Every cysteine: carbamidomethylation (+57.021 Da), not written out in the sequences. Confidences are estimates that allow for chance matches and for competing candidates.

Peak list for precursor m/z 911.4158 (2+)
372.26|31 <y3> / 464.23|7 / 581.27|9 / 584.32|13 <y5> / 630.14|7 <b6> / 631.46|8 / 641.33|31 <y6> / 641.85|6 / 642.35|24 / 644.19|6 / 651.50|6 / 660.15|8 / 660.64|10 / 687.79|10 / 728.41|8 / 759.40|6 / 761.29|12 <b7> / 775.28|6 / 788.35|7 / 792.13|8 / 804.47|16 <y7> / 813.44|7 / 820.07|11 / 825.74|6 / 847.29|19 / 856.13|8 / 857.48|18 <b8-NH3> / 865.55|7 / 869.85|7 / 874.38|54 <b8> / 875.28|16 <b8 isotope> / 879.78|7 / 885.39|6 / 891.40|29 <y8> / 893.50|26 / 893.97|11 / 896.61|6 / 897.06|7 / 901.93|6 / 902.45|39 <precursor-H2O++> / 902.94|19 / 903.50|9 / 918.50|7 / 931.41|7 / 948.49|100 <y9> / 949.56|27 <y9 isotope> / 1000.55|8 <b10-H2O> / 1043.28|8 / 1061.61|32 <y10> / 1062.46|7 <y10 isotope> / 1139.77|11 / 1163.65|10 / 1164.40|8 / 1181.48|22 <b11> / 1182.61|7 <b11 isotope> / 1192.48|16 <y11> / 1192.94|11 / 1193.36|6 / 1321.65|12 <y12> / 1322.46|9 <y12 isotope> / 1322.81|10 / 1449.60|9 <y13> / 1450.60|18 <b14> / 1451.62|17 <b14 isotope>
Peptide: VDSAQEMLGSYGPDPQK
Posterior probability: 0.99
Modifications: none; Chemical formula: C77H120N20O29S; Calculated monoisotopic mass: 1820.8251 Da; Cleavages seen: 10 of 16; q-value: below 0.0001; From protein: Rho GDP-dissociation inhibitor (AB1Y20_002617, A0AB34J9T0); Taxon: Prymnesium parvum; Observed mass: 1820.817 Da; Order not shown by the fragments: V1-A4, P13-D14, P15-K17

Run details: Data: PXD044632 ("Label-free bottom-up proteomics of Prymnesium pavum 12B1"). Sample origin: Prymnesium parvum. Sample conditions: strain: 12B1; material: lyophilized cell pellet; extract: tryptic peptides (urea/SDS lysate). Digest: trypsin. The measurements used Orbitrap Fusion as the mass spectrometer and CID for fragmentation. Low-resolution MS/MS; allow 0.5 m/z on fragment masses.